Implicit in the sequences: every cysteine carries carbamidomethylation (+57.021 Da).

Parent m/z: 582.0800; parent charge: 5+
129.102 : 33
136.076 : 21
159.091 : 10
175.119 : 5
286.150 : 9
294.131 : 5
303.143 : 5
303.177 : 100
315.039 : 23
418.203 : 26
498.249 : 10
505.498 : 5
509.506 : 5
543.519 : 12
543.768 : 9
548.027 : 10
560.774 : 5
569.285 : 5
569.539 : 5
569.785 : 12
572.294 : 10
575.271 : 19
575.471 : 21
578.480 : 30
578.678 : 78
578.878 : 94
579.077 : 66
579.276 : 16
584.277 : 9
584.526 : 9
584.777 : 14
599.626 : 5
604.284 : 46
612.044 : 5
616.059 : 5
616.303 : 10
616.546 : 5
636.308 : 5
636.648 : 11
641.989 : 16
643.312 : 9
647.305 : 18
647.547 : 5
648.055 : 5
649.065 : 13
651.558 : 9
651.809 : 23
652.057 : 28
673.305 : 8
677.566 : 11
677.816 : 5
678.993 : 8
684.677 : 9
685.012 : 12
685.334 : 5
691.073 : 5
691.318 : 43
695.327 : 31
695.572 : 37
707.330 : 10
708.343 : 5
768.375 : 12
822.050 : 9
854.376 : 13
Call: KADKESRPEN[Deamidated]EEERPKQYSWDQR 0.55; or KADKESRPENEEERPKQ[Deamidated]YSWDQR 0.35; or KADKESRPENEEERPKQYSWDQR selected as M+1 0.05
Precursor neutral mass: 2905.364 Da
Peak labels for the first candidate: 175.119 -> y1; 303.177 -> y2; 418.203 -> y3; 604.284 -> y4; 691.318 -> y5; 854.376 -> y6; 498.249 -> y11(3+); 584.277 -> y13(3+); 822.050 -> y19(3+); 572.294 -> b5; 643.312 -> b11(2+); 599.626 -> b15(3+); 685.012 -> b17(3+); 768.375 -> b19(3+); 286.150 -> y2-NH3; 294.131 -> y4-NH3(2+); 673.305 -> y5-H2O; 569.785 -> b10-H2O(2+); 578.480 -> parent-H2O(5+); 578.678 -> parent-NH3(5+); 136.076 -> Imm-Y; 159.091 -> Imm-W; 578.878 -> parent-NH3(5+) iso1; 579.077 -> parent-NH3(5+) iso2; 579.276 -> parent-NH3(5+) iso3

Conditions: Source species: Homo sapiens. The protein sample was treated with trypsin for digestion. Precursor fragmentation: HCD.